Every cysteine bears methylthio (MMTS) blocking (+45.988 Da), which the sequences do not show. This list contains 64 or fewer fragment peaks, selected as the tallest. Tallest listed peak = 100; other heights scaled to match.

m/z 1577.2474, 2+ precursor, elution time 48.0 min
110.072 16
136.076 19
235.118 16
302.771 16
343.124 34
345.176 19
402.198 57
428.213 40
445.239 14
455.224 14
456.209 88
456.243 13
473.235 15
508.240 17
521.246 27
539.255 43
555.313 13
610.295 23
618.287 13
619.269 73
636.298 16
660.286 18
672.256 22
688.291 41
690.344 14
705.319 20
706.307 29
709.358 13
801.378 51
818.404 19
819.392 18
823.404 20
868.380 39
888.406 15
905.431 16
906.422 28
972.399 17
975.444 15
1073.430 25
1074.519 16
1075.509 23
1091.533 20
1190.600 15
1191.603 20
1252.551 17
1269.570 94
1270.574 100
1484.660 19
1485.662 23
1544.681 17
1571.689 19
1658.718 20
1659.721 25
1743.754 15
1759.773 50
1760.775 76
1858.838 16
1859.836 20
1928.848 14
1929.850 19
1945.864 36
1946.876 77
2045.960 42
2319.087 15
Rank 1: QSSGLYSLSSVVSVTSSSQPVTCNVAHPATN [99%]
Modified residues: only the fixed ones
Precursor error: +1.5 ppm
Cleavages seen: 15 of 30
Neutral mass: 3152.480 Da
Cleavage: one end was not made by the enzyme
Fragment assignments:
110.072 imm(H)
136.076 imm(Y)
235.118 int(HP)
343.124 b4-NH3
345.176 int(SSGL)
402.198 y4
445.239 a5
455.224 b5-H2O
456.209 b5-NH3
473.235 b5
521.246 y5-H2O
539.255 y5
610.295 y6
618.287 b6-H2O
619.269 b6-NH3
636.298 b6
660.286 int(PVTCNV)
705.319 b7-H2O
706.307 b7-NH3
709.358 y7
818.404 b8-H2O
819.392 b8-NH3
823.404 y8
905.431 b9-H2O
906.422 b9-NH3
972.399 y9
1091.533 b11-H2O
1190.600 b12-H2O
1191.603 b12-H2O iso1
1252.551 y12-NH3
1269.570 y12
1270.574 y12 iso1
1484.660 y14
1485.662 y14 iso1
1571.689 y15
1658.718 y16
1659.721 y16 iso1
1759.773 y17
1760.775 y17 iso1
1858.838 y18
1859.836 y18 iso1
1928.848 y19-NH3
1929.850 y19-NH3 iso1
1945.864 y19
1946.876 y19 iso1

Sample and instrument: Species in the dataset: Caenorhabditis elegans and Homo sapiens. The sample: strain: HEK293; material: cells; genotype: HA::AdipoR2 stable expression; extract: anti-HA immunoprecipitate; method: Q Exactive HF, HCD. The digest was prepared with trypsin. These are HCD spectra.